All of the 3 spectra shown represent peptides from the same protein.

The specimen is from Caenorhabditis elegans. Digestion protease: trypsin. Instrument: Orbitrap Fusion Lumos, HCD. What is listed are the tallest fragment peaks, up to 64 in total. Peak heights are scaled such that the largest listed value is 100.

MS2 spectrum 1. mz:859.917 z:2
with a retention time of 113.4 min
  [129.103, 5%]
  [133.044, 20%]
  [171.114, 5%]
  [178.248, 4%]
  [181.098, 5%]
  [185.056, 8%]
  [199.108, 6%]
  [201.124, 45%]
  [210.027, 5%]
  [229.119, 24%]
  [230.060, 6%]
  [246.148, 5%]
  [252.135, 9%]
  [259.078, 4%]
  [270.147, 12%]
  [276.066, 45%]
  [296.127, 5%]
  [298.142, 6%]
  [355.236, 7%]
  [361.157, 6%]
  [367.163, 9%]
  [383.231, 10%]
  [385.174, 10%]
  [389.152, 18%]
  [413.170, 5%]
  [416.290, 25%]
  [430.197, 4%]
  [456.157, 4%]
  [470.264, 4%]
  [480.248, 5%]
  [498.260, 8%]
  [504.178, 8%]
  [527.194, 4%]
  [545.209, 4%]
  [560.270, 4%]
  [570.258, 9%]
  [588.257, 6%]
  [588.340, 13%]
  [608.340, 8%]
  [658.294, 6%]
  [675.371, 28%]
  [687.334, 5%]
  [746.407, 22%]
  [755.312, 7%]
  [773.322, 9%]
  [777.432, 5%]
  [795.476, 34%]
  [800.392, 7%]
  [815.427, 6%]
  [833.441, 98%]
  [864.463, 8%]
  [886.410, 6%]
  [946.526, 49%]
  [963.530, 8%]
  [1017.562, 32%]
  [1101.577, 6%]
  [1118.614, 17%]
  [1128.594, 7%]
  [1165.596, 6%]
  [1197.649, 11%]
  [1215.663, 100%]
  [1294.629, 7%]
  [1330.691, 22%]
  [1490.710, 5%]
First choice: DLC(cam)DPTAISASGDGLVK
Estimated confidence: firm, 99%
Fragment ions:
  [129.103, 5%] (y1-18)
  [133.044, 20%] (imm(C(cam)))
  [171.114, 5%] (int GL)
  [178.248, 4%] (none)
  [181.098, 5%] (int PT-18)
  [185.056, 8%] (none)
  [199.108, 6%] (int PT)
  [201.124, 45%] (a2)
  [210.027, 5%] (none)
  [229.119, 24%] (b2)
  [230.060, 6%] (none)
  [246.148, 5%] (none)
  [252.135, 9%] (int PTA-18)
  [259.078, 4%] (none)
  [270.147, 12%] (int PTA)
  [276.066, 45%] (int C(cam)D)
  [296.127, 5%] (none)
  [298.142, 6%] (none)
  [355.236, 7%] (none)
  [361.157, 6%] (a3)
  [367.163, 9%] (none)
  [383.231, 10%] (int PTAI)
  [385.174, 10%] (int DPTA)
  [389.152, 18%] (b3)
  [413.170, 5%] (none)
  [416.290, 25%] (y4)
  [430.197, 4%] (none)
  [456.157, 4%] (none)
  [470.264, 4%] (int PTAIS)
  [480.248, 5%] (none)
  [498.260, 8%] (none)
  [504.178, 8%] (b4)
  [527.194, 4%] (none)
  [545.209, 4%] (none)
  [560.270, 4%] (none)
  [570.258, 9%] (none)
  [588.257, 6%] (none)
  [588.340, 13%] (y6)
  [608.340, 8%] (y13^2)
  [658.294, 6%] (none)
  [675.371, 28%] (y7)
  [687.334, 5%] (none)
  [746.407, 22%] (y8)
  [755.312, 7%] (b7-18)
  [773.322, 9%] (b7)
  [777.432, 5%] (none)
  [795.476, 34%] (none)
  [800.392, 7%] (none)
  [815.427, 6%] (y9-18)
  [833.441, 98%] (y9)
  [864.463, 8%] (none)
  [886.410, 6%] (b8)
  [946.526, 49%] (y10)
  [963.530, 8%] (none)
  [1017.562, 32%] (y11)
  [1101.577, 6%] (y12-17)
  [1118.614, 17%] (y12)
  [1128.594, 7%] (none)
  [1165.596, 6%] (none)
  [1197.649, 11%] (y13-18)
  [1215.663, 100%] (y13)
  [1294.629, 7%] (none)
  [1330.691, 22%] (y14)
  [1490.710, 5%] (y15)

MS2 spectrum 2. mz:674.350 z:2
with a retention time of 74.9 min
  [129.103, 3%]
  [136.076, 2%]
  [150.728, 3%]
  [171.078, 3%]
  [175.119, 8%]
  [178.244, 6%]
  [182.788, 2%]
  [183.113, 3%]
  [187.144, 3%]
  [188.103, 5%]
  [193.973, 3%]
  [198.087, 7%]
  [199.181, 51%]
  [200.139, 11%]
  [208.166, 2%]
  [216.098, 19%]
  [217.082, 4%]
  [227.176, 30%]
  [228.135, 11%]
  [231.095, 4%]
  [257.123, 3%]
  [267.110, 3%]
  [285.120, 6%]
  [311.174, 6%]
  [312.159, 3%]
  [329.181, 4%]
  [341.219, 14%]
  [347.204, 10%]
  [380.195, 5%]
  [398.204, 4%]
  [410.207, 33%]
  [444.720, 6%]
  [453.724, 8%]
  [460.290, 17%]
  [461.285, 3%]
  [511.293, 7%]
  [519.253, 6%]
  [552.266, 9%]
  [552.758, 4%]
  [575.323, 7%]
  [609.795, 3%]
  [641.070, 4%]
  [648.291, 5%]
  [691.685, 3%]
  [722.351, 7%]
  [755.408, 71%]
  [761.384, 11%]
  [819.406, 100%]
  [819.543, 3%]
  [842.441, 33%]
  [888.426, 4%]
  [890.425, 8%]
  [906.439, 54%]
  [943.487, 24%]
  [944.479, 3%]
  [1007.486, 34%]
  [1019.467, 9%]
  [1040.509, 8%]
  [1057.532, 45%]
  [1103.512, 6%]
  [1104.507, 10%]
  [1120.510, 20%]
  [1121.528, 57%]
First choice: LLNTSPM(ox)DITAR
Estimated confidence: firm, 99%
Fragment ions:
  [129.103, 3%] (none)
  [136.076, 2%] (none)
  [150.728, 3%] (none)
  [171.078, 3%] (none)
  [175.119, 8%] (y1)
  [178.244, 6%] (none)
  [182.788, 2%] (none)
  [183.113, 3%] (none)
  [187.144, 3%] (none)
  [188.103, 5%] (int NT-28)
  [193.973, 3%] (none)
  [198.087, 7%] (int NT-18)
  [199.181, 51%] (a2)
  [200.139, 11%] (int LN-28)
  [208.166, 2%] (none)
  [216.098, 19%] (int NT)
  [217.082, 4%] (none)
  [227.176, 30%] (b2)
  [228.135, 11%] (int LN)
  [231.095, 4%] (none)
  [257.123, 3%] (none)
  [267.110, 3%] (none)
  [285.120, 6%] (none)
  [311.174, 6%] (int LNT-18)
  [312.159, 3%] (none)
  [329.181, 4%] (int LNT)
  [341.219, 14%] (b3)
  [347.204, 10%] (y3)
  [380.195, 5%] (none)
  [398.204, 4%] (none)
  [410.207, 33%] (y7^2)
  [444.720, 6%] (y8-18^2)
  [453.724, 8%] (y8^2)
  [460.290, 17%] (y4)
  [461.285, 3%] (none)
  [511.293, 7%] (b5-18)
  [519.253, 6%] (none)
  [552.266, 9%] (y10-18^2)
  [552.758, 4%] (y10-17^2)
  [575.323, 7%] (y5)
  [609.795, 3%] (none)
  [641.070, 4%] (none)
  [648.291, 5%] (none)
  [691.685, 3%] (none)
  [722.351, 7%] (y6)
  [755.408, 71%] (y7-64)
  [761.384, 11%] (none)
  [819.406, 100%] (y7)
  [819.543, 3%] (none)
  [842.441, 33%] (y8-64)
  [888.426, 4%] (b8)
  [890.425, 8%] (none)
  [906.439, 54%] (y8)
  [943.487, 24%] (y9-64)
  [944.479, 3%] (none)
  [1007.486, 34%] (y9)
  [1019.467, 9%] (none)
  [1040.509, 8%] (none)
  [1057.532, 45%] (y10-64)
  [1103.512, 6%] (y10-18)
  [1104.507, 10%] (y10-17)
  [1120.510, 20%] (none)
  [1121.528, 57%] (y10)

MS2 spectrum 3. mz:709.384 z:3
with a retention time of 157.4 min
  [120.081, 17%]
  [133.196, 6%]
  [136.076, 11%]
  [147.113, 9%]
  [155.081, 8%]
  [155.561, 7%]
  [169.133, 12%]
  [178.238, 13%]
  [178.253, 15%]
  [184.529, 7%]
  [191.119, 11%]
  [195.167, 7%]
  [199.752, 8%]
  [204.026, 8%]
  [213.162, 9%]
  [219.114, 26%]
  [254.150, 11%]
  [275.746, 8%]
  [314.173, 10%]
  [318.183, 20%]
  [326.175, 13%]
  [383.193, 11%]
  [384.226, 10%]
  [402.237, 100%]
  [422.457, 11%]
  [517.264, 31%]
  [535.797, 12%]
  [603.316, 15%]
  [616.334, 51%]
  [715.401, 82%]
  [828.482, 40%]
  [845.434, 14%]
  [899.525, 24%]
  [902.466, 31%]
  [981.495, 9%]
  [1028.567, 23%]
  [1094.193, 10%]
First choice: FAVVDAIEGPVEAIVVDPTGK
Estimated confidence: firm, 99%
Fragment ions:
  [120.081, 17%] (imm(F))
  [133.196, 6%] (none)
  [136.076, 11%] (none)
  [147.113, 9%] (y1)
  [155.081, 8%] (int GP)
  [155.561, 7%] (none)
  [169.133, 12%] (none)
  [178.238, 13%] (none)
  [178.253, 15%] (none)
  [184.529, 7%] (none)
  [191.119, 11%] (a2)
  [195.167, 7%] (none)
  [199.752, 8%] (none)
  [204.026, 8%] (none)
  [213.162, 9%] (int IV)
  [219.114, 26%] (b2)
  [254.150, 11%] (int GPV)
  [275.746, 8%] (none)
  [314.173, 10%] (int VVD)
  [318.183, 20%] (b3)
  [326.175, 13%] (int PVE)
  [383.193, 11%] (int EGPV)
  [384.226, 10%] (y4-18)
  [402.237, 100%] (y4)
  [422.457, 11%] (none)
  [517.264, 31%] (y5)
  [535.797, 12%] (none)
  [603.316, 15%] (b6)
  [616.334, 51%] (y6)
  [715.401, 82%] (y7)
  [828.482, 40%] (y8)
  [845.434, 14%] (none)
  [899.525, 24%] (y9)
  [902.466, 31%] (b9)
  [981.495, 9%] (none)
  [1028.567, 23%] (y10)
  [1094.193, 10%] (none)

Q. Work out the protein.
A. Calponin-homology (CH) domain-containing protein (fln-1, U4PBJ9).